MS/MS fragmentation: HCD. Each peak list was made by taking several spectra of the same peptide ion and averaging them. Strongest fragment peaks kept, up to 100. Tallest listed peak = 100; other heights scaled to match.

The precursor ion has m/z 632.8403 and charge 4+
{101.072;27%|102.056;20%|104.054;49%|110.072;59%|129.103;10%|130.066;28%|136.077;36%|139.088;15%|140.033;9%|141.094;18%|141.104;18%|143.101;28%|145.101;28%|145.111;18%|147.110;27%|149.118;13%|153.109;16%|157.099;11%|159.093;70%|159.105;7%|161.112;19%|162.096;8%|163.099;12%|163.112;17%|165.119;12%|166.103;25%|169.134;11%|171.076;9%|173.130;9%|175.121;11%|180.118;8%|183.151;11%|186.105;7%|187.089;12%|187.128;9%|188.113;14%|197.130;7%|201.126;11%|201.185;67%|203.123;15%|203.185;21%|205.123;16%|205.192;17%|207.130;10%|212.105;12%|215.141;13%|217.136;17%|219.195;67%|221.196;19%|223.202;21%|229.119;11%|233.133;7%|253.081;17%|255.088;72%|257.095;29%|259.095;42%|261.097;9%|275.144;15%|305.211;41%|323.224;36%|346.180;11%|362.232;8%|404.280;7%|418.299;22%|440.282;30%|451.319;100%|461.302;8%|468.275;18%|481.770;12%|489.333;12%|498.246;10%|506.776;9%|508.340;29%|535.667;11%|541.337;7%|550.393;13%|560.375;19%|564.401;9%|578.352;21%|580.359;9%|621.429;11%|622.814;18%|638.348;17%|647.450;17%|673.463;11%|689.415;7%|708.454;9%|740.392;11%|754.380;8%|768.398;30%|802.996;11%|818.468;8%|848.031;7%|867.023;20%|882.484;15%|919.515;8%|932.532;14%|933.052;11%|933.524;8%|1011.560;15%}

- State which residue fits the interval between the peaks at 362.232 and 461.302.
  The gap equals 99.070 and corresponds to valine (V), which has a residue mass of 99.068.

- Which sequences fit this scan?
  1) (+304.21)-GVIDEHGYSPFWQSLGK(+304.21) | 0.99

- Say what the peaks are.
  m/z 101.072: Q immonium
m/z 102.056: E immonium
m/z 110.072: H immonium
m/z 136.077: Y immonium
m/z 159.093: W immonium
m/z 305.211: tag ion
m/z 362.232: b1
m/z 451.319: y1
m/z 461.302: b2
m/z 506.776: b7^2+
m/z 508.340: y2
m/z 621.429: y3
m/z 622.814: b9-H2O^2+
m/z 689.415: b4
m/z 708.454: y4
m/z 818.468: b5

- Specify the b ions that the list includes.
  b1, b2, b4, b5 and b7.